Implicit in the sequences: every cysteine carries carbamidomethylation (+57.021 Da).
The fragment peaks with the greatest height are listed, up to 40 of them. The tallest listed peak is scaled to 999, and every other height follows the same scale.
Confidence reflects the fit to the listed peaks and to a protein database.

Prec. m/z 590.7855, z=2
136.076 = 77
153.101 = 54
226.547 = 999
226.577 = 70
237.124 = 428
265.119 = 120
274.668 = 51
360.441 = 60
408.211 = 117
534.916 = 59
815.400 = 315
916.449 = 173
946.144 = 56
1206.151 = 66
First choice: TYTPEDLWR
Certainty: 90%
PTMs: none; Theoretical neutral mass: 1179.5560 Da; Share of listed intensity explained: 46%; Bond coverage: 2 of 8; Protein's organism: Fervidobacterium gondwanense; Stretches of unproven order: T1-Y2, P4-R9
Matched peaks:
815.400 → y6
408.211 → y6^2
916.449 → y7 +T
265.119 → b2 +TY
237.124 → a2
136.076 → Y immonium

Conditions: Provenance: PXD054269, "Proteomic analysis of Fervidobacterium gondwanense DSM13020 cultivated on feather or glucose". Organism of origin: Fervidobacterium gondwanense DSM 13020. Sample conditions: strain: DSM 13020; genome: CP126501. Enzyme used for proteolysis: trypsin. Mass spectrometer: Orbitrap Exploris 480.